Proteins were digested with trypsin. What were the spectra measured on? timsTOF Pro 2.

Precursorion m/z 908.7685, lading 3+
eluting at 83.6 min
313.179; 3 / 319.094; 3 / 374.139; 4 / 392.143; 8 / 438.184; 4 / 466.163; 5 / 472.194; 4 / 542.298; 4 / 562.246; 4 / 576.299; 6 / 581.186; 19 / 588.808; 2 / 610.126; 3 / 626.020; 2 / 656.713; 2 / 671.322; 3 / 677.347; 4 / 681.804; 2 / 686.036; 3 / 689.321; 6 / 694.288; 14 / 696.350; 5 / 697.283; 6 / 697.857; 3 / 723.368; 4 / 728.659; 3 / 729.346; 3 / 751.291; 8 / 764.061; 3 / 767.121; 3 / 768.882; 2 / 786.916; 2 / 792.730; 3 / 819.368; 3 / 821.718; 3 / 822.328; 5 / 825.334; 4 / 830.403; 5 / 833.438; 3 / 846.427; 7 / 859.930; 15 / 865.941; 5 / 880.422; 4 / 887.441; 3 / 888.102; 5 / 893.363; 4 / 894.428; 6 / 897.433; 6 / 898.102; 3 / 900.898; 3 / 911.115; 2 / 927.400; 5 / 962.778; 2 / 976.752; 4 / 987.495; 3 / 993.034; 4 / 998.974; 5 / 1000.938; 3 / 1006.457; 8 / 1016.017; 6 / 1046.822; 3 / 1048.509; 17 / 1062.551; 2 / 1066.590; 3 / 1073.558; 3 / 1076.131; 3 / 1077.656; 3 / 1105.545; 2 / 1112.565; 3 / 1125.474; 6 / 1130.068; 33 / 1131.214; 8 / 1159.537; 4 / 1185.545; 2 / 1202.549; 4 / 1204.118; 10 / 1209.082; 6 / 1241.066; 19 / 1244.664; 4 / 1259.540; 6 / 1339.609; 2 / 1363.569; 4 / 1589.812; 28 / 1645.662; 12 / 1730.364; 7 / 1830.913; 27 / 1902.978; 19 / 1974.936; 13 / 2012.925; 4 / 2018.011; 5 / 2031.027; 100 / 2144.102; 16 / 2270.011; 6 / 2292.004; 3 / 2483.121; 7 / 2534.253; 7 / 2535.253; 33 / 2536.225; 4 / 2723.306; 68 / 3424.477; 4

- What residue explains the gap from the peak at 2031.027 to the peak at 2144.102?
  The spacing comes out at 113.075. That corresponds to leucine or isoleucine (L/I), residue mass 113.084.

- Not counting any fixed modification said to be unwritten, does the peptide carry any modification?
  Yes. Modification entry: acetylation on the N-terminus and oxidation on M1.

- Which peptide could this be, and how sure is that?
  [Acetyl]-M[Oxidation]EFDLGAALEPTSQKPGVGAGHGGDPK (confidence 99%)

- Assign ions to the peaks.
  y22 (2031.027), y24^2+ (1130.068), y26 (2535.253), y17 (1589.812), y20 (1902.978), b25^2+ (1241.066), b4 (581.186), y12 (1048.509), y23 (2144.102), y18^2+ (859.930), b5 (694.288), b9 (1006.457), int(EFD) (392.143), b6 (751.291), y10 (894.428), y22^2+ (1016.017), b3 (466.163), y15^2+ (696.350), b7 (822.328), b8 (893.363), b2 (319.094), y21^2+ (987.495), y13^2+ (588.808)

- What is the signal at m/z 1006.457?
  At m/z 1006.457 the ion is b9, which denotes the first 9 residues (MEFDLGAAL), charge 1+.

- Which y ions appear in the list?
  y10, y12, y13, y15, y17, y18, y20, y21, y22, y23, y24 and y26.

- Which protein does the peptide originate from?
  Immortalization up-regulated protein (IMUP, Q9GZP8), residues 1 to 27.